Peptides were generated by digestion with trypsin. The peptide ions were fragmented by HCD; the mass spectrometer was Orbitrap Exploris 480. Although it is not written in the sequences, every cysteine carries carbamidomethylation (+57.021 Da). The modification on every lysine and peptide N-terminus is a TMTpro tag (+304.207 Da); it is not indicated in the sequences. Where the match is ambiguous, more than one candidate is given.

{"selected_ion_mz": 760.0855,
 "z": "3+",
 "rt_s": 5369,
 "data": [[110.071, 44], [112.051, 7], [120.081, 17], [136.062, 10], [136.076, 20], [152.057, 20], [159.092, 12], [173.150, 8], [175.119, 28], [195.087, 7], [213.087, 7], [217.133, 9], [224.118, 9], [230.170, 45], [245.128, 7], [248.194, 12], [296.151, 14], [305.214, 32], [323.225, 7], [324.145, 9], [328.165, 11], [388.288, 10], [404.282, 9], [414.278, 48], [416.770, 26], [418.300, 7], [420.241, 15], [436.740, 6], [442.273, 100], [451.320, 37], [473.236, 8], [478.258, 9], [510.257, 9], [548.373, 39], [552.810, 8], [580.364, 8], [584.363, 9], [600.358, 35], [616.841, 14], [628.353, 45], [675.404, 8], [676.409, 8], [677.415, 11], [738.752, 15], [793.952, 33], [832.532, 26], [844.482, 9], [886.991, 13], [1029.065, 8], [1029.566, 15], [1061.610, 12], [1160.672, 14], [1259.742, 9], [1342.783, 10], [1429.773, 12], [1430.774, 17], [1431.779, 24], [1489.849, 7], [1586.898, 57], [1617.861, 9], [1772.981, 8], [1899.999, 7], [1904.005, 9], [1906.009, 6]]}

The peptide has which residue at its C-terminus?
The residue is lysine (K).

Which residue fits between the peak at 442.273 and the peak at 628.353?
It works out to 186.080, which fits tryptophan (W) (residue mass 186.079).

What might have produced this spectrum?
  HWPFM(ox)VVNDAGRPK	very high, 99%

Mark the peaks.
110.071 [immonium H], 120.081 [immonium F], 159.092 [immonium W], 217.133 [int PF-CO], 245.128 [int PF], 305.214 [cleaved tag], 414.278 [a1], 416.770 [y5 2+], 436.740 [b4 2+], 442.273 [b1], 451.320 [y1], 510.257 [b5 2+], 548.373 [y2], 600.358 [a2], 628.353 [b2], 738.752 [prec-CH4SO 3+], 832.532 [y5], 1061.610 [y7], 1160.672 [y8], 1259.742 [y9], 1342.783 [y10-CH4SO], 1489.849 [y11-CH4SO], 1586.898 [y12-CH4SO], 1772.981 [y13-CH4SO]

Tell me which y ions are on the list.
y1, y2, y5, y7, y8 and y9.